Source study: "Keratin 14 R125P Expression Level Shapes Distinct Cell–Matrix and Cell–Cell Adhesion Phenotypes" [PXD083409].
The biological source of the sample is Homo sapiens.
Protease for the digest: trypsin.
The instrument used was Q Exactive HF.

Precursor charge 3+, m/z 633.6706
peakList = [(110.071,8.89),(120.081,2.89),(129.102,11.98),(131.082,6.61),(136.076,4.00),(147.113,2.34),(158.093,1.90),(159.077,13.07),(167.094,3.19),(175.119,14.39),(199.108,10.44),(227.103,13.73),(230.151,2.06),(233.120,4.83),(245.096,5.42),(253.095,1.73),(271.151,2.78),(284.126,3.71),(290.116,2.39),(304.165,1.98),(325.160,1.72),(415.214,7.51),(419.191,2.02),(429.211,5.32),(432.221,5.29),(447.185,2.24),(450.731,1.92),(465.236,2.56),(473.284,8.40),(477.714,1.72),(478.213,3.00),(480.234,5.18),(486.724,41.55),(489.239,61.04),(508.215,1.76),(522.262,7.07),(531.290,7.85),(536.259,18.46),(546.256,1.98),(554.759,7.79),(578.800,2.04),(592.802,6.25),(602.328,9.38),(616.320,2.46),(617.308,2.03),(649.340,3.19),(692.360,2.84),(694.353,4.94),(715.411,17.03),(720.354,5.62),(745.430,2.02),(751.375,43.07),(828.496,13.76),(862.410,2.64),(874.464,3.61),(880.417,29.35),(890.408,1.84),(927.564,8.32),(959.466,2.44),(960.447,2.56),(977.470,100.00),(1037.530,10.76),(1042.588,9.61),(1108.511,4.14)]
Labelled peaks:
175.119 y1 +R
473.284 y5
602.328 y6 +E
715.411 y7 +L
828.496 y8 +I
927.564 y9 +V
1042.588 y10 +D
271.151 b3 +GGR
465.236 b4 +H(+57.02)
233.120 b4^2
325.160 b6^2 +PS
720.354 b7 +A
429.211 b8^2 +H
486.724 b9^2 +D
536.259 b10^2 +V
592.802 b11^2 +I
649.340 b12^2 +L
158.093 y1-NH3
477.714 b9-H2O^2
478.213 b9-NH3^2
692.360 a7
508.215 int(PSAHD)
110.071 imm. H
Best match: GGRH(+57.02)PSAHDVILEGAGLR, probability 90%
Mods: carbamidomethylation on H4
Chemical formula: C80H131N29O25
Error: +1.5 ppm
Explained intensity: 32%
Bond coverage: 11 of 17
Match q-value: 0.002
Taxon: Homo sapiens
Stretches of unproven order: G1-R3, P5-S6, G14-L17